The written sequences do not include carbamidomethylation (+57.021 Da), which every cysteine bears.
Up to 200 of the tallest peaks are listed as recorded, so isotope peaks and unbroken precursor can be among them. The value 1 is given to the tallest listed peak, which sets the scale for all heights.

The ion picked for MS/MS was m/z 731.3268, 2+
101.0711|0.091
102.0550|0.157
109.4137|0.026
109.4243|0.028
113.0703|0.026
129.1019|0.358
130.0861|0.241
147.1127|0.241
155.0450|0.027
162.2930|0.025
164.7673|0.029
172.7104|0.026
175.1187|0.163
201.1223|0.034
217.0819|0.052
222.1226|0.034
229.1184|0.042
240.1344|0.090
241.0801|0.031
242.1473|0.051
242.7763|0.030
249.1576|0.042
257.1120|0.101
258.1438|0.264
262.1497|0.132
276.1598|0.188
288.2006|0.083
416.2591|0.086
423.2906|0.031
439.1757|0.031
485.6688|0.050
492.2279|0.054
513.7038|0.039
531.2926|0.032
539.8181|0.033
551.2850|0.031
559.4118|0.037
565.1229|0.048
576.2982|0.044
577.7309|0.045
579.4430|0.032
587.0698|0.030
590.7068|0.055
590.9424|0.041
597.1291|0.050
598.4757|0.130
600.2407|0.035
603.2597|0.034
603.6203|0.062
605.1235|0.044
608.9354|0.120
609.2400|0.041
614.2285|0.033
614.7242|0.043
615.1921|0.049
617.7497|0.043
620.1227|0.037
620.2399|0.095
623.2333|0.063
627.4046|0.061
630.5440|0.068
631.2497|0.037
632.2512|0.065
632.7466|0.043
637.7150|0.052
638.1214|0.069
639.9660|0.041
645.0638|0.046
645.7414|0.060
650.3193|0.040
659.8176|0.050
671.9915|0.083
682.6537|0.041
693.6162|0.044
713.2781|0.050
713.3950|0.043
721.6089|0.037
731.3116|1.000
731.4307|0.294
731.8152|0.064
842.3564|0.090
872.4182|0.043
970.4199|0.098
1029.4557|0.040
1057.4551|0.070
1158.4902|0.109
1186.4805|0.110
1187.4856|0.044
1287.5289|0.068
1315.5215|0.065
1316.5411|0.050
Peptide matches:
#1 (fo)-DLQGRDEQSEEK (0.70)
Observed mass: 1460.639 Da
Ion assignments:
* 101.0711 = Q immonium
* 102.0550 = E immonium
* 129.1019 = y1-H2O
* 130.0861 = y1-NH3
* 147.1127 = y1
* 229.1184 = a2
* 257.1120 = b2
* 258.1438 = y2-H2O
* 276.1598 = y2
* 492.2279 = y4
* 603.2597 = y5-NH3
* 659.8176 = y11++
* 842.3564 = b7
* 970.4199 = b8
* 1029.4557 = a9
* 1057.4551 = b9
* 1158.4902 = a10
* 1186.4805 = b10
* 1187.4856 = b10 isotope
* 1315.5215 = b11

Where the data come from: The analysed material came from Mus musculus. The proteins underwent trypsin digestion. The measurements used Q Exactive HF as the mass spectrometer and HCD for fragmentation.